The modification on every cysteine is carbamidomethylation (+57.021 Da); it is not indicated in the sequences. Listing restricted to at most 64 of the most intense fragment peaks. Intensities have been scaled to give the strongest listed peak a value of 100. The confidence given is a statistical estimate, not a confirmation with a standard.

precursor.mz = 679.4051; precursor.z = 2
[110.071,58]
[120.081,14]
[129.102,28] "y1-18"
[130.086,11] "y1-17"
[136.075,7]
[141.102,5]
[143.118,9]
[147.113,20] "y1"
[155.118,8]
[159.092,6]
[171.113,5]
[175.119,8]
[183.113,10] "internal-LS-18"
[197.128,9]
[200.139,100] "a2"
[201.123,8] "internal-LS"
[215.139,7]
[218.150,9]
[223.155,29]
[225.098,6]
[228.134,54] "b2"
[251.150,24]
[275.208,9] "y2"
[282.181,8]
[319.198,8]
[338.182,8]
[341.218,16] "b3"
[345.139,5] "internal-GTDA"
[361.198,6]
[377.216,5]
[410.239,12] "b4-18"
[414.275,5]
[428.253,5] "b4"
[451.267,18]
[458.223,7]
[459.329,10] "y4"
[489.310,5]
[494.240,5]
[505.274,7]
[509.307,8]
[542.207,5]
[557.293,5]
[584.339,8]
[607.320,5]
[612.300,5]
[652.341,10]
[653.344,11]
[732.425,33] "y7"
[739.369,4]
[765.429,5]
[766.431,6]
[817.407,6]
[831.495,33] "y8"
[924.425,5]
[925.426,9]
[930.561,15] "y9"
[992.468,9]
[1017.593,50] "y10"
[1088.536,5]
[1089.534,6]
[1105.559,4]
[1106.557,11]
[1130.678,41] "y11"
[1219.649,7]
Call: NILSVVGTDALKK [firm]
Modifications: none | Formula: C60H108N16O19 | Monoisotopic mass: 1356.7977 Da | Error: -1.5 ppm | Matched intensity: 52% | Cleavages seen: 8 of 12 | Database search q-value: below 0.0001 | Protein's organism: Mus musculus
Probable second peptide in the scan: HLQDLMEGLTAK, 2+, precursor 678.35. Ions: 218.150 -> y2, 251.150 -> b2, 319.198 -> y3, 607.320 -> b5, 924.425 -> b8, 1105.559 -> y10

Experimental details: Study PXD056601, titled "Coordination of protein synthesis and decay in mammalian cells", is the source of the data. The sample was obtained from Mus musculus. The protease used was trypsin. These are HCD spectra acquired on Orbitrap Exploris 480.